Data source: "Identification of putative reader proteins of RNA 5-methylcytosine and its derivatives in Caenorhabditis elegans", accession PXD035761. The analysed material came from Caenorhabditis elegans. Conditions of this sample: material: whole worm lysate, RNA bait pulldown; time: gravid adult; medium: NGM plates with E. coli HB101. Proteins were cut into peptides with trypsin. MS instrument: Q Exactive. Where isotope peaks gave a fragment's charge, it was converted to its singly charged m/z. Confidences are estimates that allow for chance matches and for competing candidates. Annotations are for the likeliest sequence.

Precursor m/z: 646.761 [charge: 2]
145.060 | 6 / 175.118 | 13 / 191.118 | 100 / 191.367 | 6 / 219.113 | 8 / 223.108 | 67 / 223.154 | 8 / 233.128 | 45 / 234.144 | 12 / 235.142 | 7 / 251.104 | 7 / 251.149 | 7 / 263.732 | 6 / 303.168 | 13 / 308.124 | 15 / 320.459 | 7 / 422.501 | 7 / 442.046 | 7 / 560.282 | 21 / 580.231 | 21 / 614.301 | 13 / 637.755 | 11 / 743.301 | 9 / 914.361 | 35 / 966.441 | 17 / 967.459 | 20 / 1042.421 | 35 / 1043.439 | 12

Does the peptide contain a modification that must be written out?
Yes. To be listed: carbamidomethylation on C10.

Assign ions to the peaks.
y1 +R (175.118), y5 (580.231), y6 +Y (743.301), y8 +GN (914.361), y10 +GA (1042.421), b2 +SY (251.104), b3 +G (308.124), a2 (223.108), prec-H2O^2+ (637.755)

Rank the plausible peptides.
1. SYGAGNYGMC[Carbamidomethyl]GR | secure, 99%